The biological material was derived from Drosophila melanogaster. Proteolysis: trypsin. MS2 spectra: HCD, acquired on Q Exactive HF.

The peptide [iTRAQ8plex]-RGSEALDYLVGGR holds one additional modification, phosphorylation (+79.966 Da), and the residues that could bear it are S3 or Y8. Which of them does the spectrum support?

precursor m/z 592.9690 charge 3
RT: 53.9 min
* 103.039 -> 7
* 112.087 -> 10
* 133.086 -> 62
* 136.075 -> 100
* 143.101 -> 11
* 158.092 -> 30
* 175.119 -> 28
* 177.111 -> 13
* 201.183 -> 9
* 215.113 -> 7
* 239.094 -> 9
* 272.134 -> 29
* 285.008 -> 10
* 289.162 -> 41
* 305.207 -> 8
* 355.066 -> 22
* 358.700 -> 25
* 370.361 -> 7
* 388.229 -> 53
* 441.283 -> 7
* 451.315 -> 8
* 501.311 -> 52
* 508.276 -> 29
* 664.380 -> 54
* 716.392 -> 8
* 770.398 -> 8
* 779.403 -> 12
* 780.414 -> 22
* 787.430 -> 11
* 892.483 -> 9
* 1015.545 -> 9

When tested against y6+ at 664.380, y7+ at 779.403 and y8+ at 892.483, the placement at S3 holds and the placement at Y8 does not. The modification resides on S3; written in full, [iTRAQ8plex]-RGS[Phospho]EALDYLVGGR.

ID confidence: 0.99
Fragment ions: 175.119 [y1+]; 289.162 [y3+]; 388.229 [y4+]; 501.311 [y5+]; 664.380 [y6+]; 779.403 [y7+]; 892.483 [y8+]; 158.092 [y1-NH3+]; 215.113 [y2-NH3+]; 272.134 [y3-NH3+]; 716.392 [b4-H3PO4+]; 358.700 [b4-H3PO4++]; 787.430 [b5-H3PO4+]; 1015.545 [b7-H3PO4+]; 508.276 [b7-H3PO4++]; 112.087 [immonium R-NH3]; 136.075 [immonium Y]